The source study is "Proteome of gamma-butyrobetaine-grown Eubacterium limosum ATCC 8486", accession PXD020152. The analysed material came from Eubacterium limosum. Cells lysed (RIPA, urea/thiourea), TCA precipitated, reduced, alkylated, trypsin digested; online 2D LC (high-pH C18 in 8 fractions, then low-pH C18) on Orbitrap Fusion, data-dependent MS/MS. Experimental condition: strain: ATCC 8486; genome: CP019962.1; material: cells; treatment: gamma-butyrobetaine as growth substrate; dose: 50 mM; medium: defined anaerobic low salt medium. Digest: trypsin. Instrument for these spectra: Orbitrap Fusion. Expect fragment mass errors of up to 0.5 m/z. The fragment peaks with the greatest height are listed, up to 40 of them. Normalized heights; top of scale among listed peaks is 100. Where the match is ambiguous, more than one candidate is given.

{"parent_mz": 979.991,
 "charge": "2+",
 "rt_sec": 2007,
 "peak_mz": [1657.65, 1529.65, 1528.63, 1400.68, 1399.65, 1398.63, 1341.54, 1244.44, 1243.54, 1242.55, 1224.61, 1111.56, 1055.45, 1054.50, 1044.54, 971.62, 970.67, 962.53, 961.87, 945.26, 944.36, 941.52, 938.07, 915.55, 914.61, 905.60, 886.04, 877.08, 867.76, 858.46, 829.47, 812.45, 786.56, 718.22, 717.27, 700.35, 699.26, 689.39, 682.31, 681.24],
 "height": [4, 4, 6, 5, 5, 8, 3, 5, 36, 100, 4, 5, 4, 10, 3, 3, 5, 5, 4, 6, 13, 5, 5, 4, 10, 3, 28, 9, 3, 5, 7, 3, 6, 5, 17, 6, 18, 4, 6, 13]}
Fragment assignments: 689.39 is a7; 699.26 is b7-H2O; 700.35 is b7-H2O 13C; 717.27 is b7; 718.22 is b7 13C; 858.46 is y16(2+); 877.08 is b16-H2O(2+); 886.04 is b16(2+); 914.61 is b17(2+); 1224.61 is y11-H2O; 1242.55 is y11; 1243.54 is y11 13C; 1341.54 is y12; 1398.63 is y13; 1399.65 is y13 13C; 1400.68 is b13; 1528.63 is b14; 1529.65 is b14 13C; 1657.65 is b15
Possible peptides:
1) GWSTEGVPTEEKVQELGL - 99%
Chemical formula: C86H135N21O31; Share of listed intensity explained: 70%; Cleavages seen: 9 of 17; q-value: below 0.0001; Order not fixed by the main ion series: G1-W2, S3-E5, P8-V13